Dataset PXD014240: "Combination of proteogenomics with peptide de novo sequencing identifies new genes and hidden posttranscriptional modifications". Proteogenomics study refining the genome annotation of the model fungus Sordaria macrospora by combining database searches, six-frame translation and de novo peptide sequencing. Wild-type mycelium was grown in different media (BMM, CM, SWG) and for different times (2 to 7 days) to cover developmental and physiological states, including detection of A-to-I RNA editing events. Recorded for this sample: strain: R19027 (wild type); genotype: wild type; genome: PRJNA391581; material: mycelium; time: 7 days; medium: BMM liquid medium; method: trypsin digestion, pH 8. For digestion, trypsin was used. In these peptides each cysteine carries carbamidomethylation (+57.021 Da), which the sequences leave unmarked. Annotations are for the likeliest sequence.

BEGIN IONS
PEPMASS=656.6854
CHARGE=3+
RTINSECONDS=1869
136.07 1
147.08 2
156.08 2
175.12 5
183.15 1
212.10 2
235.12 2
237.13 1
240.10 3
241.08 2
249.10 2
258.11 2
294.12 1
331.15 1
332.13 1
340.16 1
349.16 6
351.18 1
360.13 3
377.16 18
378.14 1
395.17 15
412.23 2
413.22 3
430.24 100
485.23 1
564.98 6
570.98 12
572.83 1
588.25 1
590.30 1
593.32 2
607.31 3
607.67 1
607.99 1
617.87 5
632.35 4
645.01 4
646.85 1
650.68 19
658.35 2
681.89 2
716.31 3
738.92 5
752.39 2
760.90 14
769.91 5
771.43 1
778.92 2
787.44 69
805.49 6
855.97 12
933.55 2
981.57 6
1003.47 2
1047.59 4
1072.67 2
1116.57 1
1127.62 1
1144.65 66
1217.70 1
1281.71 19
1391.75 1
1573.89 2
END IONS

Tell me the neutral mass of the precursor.
In daltons, 1967.034, from (m/z − 1.00728) × 3.

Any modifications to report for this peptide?
No.

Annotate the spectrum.
175.12 y1 +R, 430.24 y4 +PSA, 658.35 y6 +LD, 771.43 y7 +I, 981.57 y9 +PI, 617.87 y11(2+) +PR, 681.89 y12(2+) +Q, 738.92 y13(2+) +N, 1573.89 y14 +P, 787.44 y14(2+), 855.97 y15(2+) +H, 570.98 y15(3+), 258.11 b2 +EQ, 395.17 b3 +H, 769.91 b13(2+), 412.23 y4-18, 413.22 y4-17, 1217.70 y11-17, 778.92 y14-17(2+), 240.10 b2-18, 241.08 b2-17, 377.16 b3-18, 588.25 b5-18, 716.31 b6-18, 485.23 b8-18(2+), 590.30 b10-18(2+), 646.85 b11-18(2+), 760.90 b13-18(2+), 650.68 parent-18(3+), 212.10 internal PN, 235.12 internal HP, 340.16 internal PNQ, 349.16 internal HPN, 593.32 internal PNQPR

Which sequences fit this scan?
#1 EQHPNQPRPIILDPSAR - 99%